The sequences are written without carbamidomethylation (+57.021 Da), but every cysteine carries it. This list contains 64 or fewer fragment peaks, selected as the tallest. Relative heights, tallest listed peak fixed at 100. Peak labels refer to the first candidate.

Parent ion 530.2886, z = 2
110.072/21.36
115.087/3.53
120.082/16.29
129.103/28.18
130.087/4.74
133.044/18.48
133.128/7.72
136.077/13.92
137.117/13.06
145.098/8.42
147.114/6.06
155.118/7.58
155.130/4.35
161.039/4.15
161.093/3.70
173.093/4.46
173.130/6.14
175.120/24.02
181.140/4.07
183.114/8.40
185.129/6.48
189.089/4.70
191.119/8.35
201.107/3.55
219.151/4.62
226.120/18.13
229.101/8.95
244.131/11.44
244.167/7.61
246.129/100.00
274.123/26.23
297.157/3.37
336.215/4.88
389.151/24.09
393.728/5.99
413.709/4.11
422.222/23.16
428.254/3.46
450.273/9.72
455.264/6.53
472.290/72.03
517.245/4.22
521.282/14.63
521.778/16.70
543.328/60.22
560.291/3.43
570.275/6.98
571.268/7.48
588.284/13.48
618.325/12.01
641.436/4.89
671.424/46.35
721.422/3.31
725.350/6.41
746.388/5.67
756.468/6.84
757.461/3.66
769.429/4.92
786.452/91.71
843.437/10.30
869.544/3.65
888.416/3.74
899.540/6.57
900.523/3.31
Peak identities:
175.120 → y_1
472.290 → y_4
543.328 → y_5
671.424 → y_6
336.215 → y_6++
786.452 → y_7
393.728 → y_7++
899.540 → y_8
450.273 → y_8++
274.123 → b_2
389.151 → b_3
517.245 → b_4
588.284 → b_5
455.264 → y_4-NH3
769.429 → y_7-NH3
570.275 → b_5-H2O
133.044 → a_1
246.129 → a_2
560.291 → a_5
521.282 → parent-H2O++
521.778 → parent-NH3++
244.131 → internal-DK
428.254 → internal-LDKA
Top hit: CLDKAPTVR (0.99)
PTMs: only the fixed ones; Calculated monoisotopic mass: 1058.5543 Da; Mass error: +7.9 ppm; Explained intensity: 64%; From protein: Condensin-2 complex subunit D3 (NCAPD3, P42695); Organism: Homo sapiens

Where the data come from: The biological source of the sample is Homo sapiens. Experimental condition: extract: whole proteome; method: triplex SILAC (light/medium/heavy), basic reversed-phase fractionation, Q Exactive; silac mix: light DMSO, medium lenalidomide 1 uM, heavy lenalidomide 10 uM; fraction: 16. enzyme=trypsin. Peptides were fragmented with HCD.